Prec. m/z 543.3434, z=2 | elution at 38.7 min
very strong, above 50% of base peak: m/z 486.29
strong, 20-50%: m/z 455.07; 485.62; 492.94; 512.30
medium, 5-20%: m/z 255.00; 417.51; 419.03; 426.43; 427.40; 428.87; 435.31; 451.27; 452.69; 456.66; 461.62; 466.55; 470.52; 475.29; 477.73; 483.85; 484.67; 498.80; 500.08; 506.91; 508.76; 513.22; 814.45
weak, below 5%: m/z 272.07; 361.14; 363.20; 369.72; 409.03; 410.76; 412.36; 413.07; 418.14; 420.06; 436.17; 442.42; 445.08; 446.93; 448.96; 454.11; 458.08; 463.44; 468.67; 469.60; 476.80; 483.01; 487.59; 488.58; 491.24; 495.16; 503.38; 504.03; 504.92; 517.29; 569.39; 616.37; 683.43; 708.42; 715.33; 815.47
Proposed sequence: DRVVVRKLT
Posterior probability: 0.99
Next best: n/a
Formula: C47H88N16O13 | Monoisotopic mass: 1084.6717 Da | Mass error: +0.5 ppm | Intensity explained: 33% | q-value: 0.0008 | Precursor neutral mass: 1084.672 Da | Residues whose order the peaks leave open: none
Annotated peaks: 272.07 b2 | 361.14 y3 | 427.40 b7^2 | 470.52 b4 | 483.85 b8^2 | 486.29 y8^2 | 517.29 y4 | 569.39 b5 | 616.37 y5 | 708.42 b6-NH3 | 814.45 y7 | 815.47 y7 M+1

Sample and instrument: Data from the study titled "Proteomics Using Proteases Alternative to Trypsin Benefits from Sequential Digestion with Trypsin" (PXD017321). Sample source (organism): Schizosaccharomyces pombe OY26. Conditions of this sample: strain: oy26; material: whole cell lysate; extract: in-gel digest with AspN. Proteolysis was carried out with Asp-N. Precursors were fragmented using CID; instrument: LTQ Orbitrap Elite. Expect fragment mass errors of up to 0.5 m/z.